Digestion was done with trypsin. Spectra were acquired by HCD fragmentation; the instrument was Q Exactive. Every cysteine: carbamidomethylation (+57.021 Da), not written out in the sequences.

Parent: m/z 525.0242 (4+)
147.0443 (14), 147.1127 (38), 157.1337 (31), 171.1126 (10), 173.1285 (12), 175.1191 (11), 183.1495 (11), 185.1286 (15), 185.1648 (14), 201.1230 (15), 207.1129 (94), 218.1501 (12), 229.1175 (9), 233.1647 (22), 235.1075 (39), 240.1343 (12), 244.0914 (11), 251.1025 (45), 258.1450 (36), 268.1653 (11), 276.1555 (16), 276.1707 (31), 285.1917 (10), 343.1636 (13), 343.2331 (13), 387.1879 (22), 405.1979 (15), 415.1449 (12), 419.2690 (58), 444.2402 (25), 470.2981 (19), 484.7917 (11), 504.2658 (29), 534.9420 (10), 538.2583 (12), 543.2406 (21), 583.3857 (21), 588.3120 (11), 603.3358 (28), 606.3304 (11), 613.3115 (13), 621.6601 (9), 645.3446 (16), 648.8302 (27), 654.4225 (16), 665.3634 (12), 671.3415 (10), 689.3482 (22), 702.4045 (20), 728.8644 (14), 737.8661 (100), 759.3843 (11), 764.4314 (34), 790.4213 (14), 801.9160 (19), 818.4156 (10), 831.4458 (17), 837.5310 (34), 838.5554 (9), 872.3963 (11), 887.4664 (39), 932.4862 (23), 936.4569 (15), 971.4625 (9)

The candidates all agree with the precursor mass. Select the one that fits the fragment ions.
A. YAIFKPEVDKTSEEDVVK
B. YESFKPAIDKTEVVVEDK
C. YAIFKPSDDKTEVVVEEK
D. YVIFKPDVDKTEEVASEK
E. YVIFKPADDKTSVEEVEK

C (YAIFKPSDDKTEVVVEEK). Per candidate, the matched b and y ions number 9 for A, 2 for B, 16 for C, 4 for D and 4 for E.

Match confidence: firm
Labelled peaks: y1 = 147.1127, y2 = 276.1555, y3 = 405.1979, y4 = 504.2658, y5 = 603.3358, y6 = 702.4045, y7 = 831.4458, y8 = 932.4862, y10²⁺ = 588.3120, y12²⁺ = 689.3482, y13²⁺ = 737.8661, y14²⁺ = 801.9160, y14³⁺ = 534.9420, y16³⁺ = 621.6601, y17³⁺ = 645.3446, b2 = 235.1075, y2-H2O = 258.1450, y3-H2O = 387.1879, y13-H2O²⁺ = 728.8644, b5-NH3 = 606.3304, b7-NH3 = 790.4213, a2 = 207.1129, internal AI-CO = 157.1337, internal AI = 185.1286, internal EV-CO = 201.1230, internal EV = 229.1175, internal FK = 276.1707, internal PSDD = 415.1449, internal PSDDK = 543.2406